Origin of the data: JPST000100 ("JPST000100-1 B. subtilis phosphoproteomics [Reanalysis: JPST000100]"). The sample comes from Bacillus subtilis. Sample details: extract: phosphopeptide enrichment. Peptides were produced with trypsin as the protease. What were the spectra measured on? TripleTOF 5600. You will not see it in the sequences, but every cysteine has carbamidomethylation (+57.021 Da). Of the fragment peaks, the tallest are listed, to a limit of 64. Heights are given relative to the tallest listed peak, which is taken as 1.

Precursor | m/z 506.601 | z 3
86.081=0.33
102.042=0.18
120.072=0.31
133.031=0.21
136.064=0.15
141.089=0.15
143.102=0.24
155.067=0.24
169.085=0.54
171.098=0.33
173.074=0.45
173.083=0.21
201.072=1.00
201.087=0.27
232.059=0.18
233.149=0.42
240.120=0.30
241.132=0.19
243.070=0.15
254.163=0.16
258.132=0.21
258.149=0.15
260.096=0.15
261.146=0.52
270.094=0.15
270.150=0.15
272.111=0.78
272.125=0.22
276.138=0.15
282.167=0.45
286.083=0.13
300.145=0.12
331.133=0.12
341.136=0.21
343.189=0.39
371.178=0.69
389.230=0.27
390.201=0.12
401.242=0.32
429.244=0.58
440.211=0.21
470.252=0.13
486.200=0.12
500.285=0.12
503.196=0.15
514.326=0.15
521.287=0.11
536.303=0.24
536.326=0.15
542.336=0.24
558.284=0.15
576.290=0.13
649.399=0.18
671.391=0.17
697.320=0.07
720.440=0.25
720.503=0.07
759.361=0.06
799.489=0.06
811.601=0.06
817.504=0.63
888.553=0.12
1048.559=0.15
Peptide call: AEAVVCAPALFLEK
Confidence: highly likely
Calculated mass: 1516.7960 Da | Source protein: Triosephosphate isomerase (tpiA, P27876) | Location: 36-49 | Residues the ladder does not order: A1-E2, C6-P8, F11-K14
Annotated peaks: 201.087 b2, 258.149 y2-H2O, 272.125 b3, 470.252 b5, 536.303 y4, 649.399 y5, 720.440 y6, 799.489 y7-H2O, 1048.559 y9